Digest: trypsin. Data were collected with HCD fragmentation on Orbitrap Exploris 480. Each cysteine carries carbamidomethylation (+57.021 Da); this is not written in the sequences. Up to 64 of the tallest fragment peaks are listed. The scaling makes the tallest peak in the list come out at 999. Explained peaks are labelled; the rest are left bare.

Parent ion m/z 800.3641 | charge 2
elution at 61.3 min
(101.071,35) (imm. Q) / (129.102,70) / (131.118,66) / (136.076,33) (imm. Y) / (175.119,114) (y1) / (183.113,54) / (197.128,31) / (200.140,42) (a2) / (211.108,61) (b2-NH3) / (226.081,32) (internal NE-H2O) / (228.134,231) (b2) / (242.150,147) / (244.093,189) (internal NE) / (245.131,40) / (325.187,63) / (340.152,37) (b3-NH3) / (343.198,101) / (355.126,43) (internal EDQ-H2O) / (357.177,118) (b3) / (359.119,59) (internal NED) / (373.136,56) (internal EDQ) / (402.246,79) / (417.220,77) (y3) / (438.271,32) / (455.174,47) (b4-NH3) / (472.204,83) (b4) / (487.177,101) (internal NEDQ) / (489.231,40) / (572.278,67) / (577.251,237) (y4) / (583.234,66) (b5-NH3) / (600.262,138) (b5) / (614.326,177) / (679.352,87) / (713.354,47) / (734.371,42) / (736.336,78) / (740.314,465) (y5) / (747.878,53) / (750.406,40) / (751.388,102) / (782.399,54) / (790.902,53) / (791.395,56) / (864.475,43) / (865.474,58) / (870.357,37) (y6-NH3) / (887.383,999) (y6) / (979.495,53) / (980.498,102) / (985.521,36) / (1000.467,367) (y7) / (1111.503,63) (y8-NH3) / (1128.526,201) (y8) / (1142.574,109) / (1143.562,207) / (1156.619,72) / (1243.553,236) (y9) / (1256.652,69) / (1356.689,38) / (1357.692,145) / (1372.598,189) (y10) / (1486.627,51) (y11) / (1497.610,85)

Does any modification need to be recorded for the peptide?
No, there is none to report.

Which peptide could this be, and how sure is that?
* INEDQIFYCNQR | very strong
Likely co-fragmented peptide: LQTIYDIHPDGAVR/2 at m/z 799.42, with b2 = 242.15 | b3 = 343.20 | y4 = 402.25 | y6 = 614.33 | b6 = 734.37 | y7 = 751.39 | y9 = 979.50 | y12 = 1356.69